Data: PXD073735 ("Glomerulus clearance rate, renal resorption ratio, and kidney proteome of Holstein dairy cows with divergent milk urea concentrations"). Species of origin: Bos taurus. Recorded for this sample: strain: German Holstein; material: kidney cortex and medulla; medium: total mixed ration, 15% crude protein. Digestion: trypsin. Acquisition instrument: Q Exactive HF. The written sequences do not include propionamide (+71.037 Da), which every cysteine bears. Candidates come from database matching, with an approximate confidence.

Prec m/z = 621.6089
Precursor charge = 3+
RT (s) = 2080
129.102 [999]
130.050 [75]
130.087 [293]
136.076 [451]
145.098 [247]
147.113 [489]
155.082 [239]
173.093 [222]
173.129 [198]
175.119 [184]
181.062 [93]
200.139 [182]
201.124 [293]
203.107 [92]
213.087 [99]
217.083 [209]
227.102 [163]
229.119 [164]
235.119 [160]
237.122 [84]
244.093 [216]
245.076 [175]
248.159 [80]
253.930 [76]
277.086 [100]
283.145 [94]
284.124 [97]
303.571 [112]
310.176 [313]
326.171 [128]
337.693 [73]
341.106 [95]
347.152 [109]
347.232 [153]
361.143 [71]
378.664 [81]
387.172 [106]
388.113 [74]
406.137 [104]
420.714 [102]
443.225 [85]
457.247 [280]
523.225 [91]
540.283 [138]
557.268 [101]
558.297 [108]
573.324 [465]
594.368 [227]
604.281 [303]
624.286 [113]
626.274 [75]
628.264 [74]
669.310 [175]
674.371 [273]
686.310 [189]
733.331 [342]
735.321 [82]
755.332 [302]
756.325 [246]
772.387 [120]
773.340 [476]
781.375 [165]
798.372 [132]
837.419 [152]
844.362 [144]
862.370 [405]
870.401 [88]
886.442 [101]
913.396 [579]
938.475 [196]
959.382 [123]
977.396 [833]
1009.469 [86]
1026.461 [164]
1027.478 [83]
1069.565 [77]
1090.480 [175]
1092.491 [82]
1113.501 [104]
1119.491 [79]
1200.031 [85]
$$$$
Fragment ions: 147.113 y1 | 310.176 y2 | 457.247 y3 | 604.281 y4 | 733.331 y5 | 862.370 y6 | 977.396 y7 | 1090.480 y8 | 200.139 b2 | 443.225 b4 | 557.268 b5 | 686.310 b6 | 773.340 b7 | 387.172 b7²⁺ | 886.442 b8 | 129.102 y1-H2O | 130.087 y1-NH3 | 540.283 y4-CH4SO | 798.372 y6-CH4SO | 844.362 y6-H2O | 913.396 y7-CH4SO | 959.382 y7-H2O | 755.332 b7-H2O | 756.325 b7-NH3 | 378.664 b7-NH3²⁺ | 136.076 Y immonium
Peptide: AKDQNESLDEEM[+15.9949]FYK
Conf.: very high, 99%
Mods: oxidation on M12
Matched intensity: 51%
Protein: FERM domain containing kindlin 2 (FERMT2, A0AAA9SXS5)
Residues: 688-702
Species: Bos taurus
Residues whose order the peaks leave open: A1-K2, D3-Q4
Likely also present: ATEPHM[+15.9949]LETYTPEVTK/3 at m/z 621.63, with 173.093 b2 | 248.159 y2 | 347.232 y3 | 573.324 y5 | 674.371 y6 | 1026.461 b9